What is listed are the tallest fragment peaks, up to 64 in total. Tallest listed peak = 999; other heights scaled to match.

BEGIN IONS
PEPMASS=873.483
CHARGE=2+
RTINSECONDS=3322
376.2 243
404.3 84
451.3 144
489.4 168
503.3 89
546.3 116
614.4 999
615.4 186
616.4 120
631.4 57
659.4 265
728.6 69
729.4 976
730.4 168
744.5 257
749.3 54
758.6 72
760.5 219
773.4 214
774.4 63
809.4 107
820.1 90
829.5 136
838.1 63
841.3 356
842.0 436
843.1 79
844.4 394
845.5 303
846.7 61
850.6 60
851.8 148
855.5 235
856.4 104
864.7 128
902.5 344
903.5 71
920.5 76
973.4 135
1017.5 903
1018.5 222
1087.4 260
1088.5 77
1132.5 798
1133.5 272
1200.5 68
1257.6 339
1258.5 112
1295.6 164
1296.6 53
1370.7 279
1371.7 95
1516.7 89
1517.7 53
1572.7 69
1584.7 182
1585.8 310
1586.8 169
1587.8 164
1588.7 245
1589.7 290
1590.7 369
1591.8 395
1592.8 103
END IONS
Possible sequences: {"[TMTpro]-ALGLNEN[Deamidated]DYK[TMTpro]": 0.99}
Modified residues: a TMTpro tag on the N-terminus, deamidation on N7 and a TMTpro tag on K10
Formula: C65[13C]14H126N14[15N]4O25
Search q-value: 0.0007
Taxon: Homo sapiens
Measured neutral mass: 1744.951 Da
Order not shown by the fragments: none
Annotation: y(2)+ (614.4) | y(3)+ (729.4) | b(7)+ (1017.5) | b(8)+ (1132.5) | y(4)+ (844.4) | b(6)+ (902.5) | y(8)+ (1257.6) | y(9)+ (1370.7) | b(8)+ isotope (1133.5) | b(4)+ (659.4) | y(6)+ (1087.4) | b(1)+ (376.2) | b(7)+ isotope (1018.5) | b(5)+ (773.4) | y(2)+ isotope (615.4) | y(3)+ isotope (730.4) | b(2)+ (489.4) | b(9)+ (1295.6) | y(1)+ (451.3) | y(5)+ (973.4) | prec-H2O++ (864.7) | b(3)+ (546.3) | y(8)+ isotope (1258.5) | y(9)+ isotope (1371.7) | y(6)+ isotope (1088.5) | b(6)+ isotope (903.5) | y(7)+ (1200.5) | b(5)+ isotope (774.4) | a(4)+ (631.4) | b(9)+ isotope (1296.6)

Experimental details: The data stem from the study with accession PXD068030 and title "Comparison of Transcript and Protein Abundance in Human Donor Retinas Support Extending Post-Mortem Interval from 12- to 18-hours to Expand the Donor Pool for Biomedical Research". Source organism: Homo sapiens. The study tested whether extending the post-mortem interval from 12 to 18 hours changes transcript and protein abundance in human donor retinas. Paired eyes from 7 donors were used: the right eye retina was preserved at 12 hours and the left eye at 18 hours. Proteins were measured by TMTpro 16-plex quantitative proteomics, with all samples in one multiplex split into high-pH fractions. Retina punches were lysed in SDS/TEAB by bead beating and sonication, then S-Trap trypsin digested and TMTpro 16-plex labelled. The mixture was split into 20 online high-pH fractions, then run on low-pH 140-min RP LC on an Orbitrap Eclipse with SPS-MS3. Digestion: trypsin. Note that the data were acquired on Orbitrap Eclipse with CID fragmentation. Fragment tolerance: 0.5 m/z.